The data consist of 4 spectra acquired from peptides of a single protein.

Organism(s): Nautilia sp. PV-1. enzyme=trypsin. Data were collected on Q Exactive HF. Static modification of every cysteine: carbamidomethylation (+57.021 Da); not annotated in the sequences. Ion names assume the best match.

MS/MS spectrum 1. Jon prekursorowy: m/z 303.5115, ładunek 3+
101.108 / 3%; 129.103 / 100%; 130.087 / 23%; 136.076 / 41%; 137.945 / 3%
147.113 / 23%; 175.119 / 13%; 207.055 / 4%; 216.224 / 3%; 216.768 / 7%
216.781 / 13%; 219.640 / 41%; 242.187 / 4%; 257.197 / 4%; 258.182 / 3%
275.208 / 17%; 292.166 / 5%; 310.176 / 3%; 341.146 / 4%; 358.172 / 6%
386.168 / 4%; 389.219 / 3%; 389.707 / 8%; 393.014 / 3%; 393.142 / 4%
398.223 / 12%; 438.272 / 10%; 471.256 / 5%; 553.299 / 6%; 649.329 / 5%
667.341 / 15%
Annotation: 147.11 = y1 | 275.21 = y2 | 438.27 = y3 | 219.64 = y3^2 | 553.30 = y4 | 667.34 = y5 | 398.22 = y6^2 | 242.19 = b2 | 471.26 = b4 | 129.10 = y1-18 | 130.09 = y1-17 | 257.20 = y2-18 | 258.18 = y2-17 | 649.33 = y5-18 | 389.22 = y6-18^2 | 389.71 = y6-17^2 | 292.17 = YK internal | 358.17 = KND internal | 393.14 = NDY internal | 101.11 = imm K | 136.08 = imm Y
Ranked matches:
* LKNDYKK - confident, 99%

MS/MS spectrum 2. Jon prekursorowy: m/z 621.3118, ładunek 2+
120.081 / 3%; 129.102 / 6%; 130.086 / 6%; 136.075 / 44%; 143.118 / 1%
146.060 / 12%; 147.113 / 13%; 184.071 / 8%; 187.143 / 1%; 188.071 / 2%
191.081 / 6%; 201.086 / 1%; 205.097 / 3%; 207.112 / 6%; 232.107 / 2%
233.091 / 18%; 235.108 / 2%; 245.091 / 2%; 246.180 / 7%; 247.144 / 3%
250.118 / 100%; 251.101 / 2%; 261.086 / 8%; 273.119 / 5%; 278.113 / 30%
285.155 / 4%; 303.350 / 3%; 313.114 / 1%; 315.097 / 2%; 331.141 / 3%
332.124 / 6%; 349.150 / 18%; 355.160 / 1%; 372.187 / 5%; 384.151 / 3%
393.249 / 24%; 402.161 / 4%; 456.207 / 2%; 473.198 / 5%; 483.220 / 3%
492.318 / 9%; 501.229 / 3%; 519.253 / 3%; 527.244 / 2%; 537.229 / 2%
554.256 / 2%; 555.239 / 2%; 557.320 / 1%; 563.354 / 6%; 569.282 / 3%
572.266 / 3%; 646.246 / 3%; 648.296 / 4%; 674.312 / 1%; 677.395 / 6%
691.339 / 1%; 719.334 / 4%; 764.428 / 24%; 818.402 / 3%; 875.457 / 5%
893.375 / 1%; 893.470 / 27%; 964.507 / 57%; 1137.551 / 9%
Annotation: 147.11 = y1 | 246.18 = y2 | 393.25 = y3 | 492.32 = y4 | 563.35 = y5 | 677.40 = y6 | 764.43 = y7 | 893.47 = y8 | 964.51 = y9 | 278.11 = b2 | 349.15 = b3 | 129.10 = y1-18 | 130.09 = y1-17 | 875.46 = y8-18 | 261.09 = b2-17 | 331.14 = b3-18 | 332.12 = b3-17 | 250.12 = a2 | 201.09 = AE internal | 207.11 = YA-28 internal | 235.11 = YA internal | 247.14 = VF internal | 273.12 = SNA internal | 285.16 = NAV internal | 372.19 = SNAV internal | 402.16 = AESN internal | 120.08 = imm F | 136.08 = imm Y
Ranked matches:
* NYAESNAVFVK - confident, 99%

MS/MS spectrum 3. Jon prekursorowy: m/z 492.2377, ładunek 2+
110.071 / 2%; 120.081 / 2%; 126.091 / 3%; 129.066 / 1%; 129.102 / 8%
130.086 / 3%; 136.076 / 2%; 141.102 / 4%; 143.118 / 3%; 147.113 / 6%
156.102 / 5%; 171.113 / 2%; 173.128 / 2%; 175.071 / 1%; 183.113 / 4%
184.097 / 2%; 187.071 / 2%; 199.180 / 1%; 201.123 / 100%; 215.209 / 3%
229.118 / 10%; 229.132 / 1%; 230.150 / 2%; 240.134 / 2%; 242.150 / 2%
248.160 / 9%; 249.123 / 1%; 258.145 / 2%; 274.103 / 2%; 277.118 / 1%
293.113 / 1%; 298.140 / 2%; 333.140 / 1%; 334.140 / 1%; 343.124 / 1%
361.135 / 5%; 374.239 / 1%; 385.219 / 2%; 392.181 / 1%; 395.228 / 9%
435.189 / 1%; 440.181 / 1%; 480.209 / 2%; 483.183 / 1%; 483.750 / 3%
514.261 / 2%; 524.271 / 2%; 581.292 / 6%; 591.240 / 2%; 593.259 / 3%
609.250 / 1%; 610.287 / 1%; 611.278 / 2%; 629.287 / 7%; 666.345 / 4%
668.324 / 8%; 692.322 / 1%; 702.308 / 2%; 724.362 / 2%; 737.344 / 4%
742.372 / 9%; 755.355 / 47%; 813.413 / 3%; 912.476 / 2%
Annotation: 147.11 = y1 | 248.16 = y2 | 395.23 = y3 | 524.27 = y4 | 581.29 = y5 | 668.32 = y6 | 755.36 = y7 | 229.12 = b2 | 129.10 = y1-18 | 130.09 = y1-17 | 230.15 = y2-18 | 737.34 = y7-18 | 298.14 = b3-18 | 201.12 = a2 | 175.07 = SS internal | 187.07 = GE internal | 249.12 = FT internal | 274.10 = SGE internal | 277.12 = EF internal | 334.14 = GEF internal | 361.14 = SSGE internal | 435.19 = GEFT internal | 120.08 = imm F
Ranked matches:
* DISSGEFTK - confident, 99%

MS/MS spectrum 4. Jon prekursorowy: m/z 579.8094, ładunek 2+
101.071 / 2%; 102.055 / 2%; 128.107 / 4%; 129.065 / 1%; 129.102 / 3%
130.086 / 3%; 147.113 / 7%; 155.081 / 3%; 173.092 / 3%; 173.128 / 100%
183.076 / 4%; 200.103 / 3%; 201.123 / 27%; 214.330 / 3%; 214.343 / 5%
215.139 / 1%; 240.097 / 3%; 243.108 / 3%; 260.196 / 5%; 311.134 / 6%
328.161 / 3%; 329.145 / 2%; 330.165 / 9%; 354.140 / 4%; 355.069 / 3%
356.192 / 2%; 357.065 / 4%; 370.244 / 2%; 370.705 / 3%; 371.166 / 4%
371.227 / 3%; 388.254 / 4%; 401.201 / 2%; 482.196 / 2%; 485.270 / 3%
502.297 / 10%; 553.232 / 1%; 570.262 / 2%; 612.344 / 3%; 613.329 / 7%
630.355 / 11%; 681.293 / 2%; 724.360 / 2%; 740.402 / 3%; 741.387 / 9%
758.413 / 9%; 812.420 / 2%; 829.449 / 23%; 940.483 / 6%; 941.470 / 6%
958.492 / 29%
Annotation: 147.11 = y1 | 260.20 = y2 | 388.25 = y3 | 502.30 = y4 | 630.36 = y5 | 758.41 = y6 | 829.45 = y7 | 958.49 = y8 | 201.12 = b2 | 330.17 = b3 | 401.20 = b4 | 129.10 = y1-18 | 130.09 = y1-17 | 370.24 = y3-18 | 371.23 = y3-17 | 485.27 = y4-17 | 613.33 = y5-17 | 741.39 = y6-17 | 812.42 = y7-17 | 940.48 = y8-18 | 941.47 = y8-17 | 173.13 = a2 | 200.10 = AQ internal | 243.11 = QN internal | 311.13 = EAQ-18 internal | 328.16 = AQQ internal | 329.15 = EAQ internal | 356.19 = NQL internal | 371.17 = QQN internal | 101.07 = imm Q | 102.06 = imm E
Ranked matches:
* SIEAQQNQLK - confident, 99%

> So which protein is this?
Uncharacterized protein (NAMH_1651, B9L6P3, Nautilia profundicola).

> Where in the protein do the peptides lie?
NYAESNAVFVK (30-40), LKNDYKK (147-153), SIEAQQNQLK (219-228), DISSGEFTK (332-340).

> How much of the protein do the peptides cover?
Coverage: 37 of 374 residues, 10%.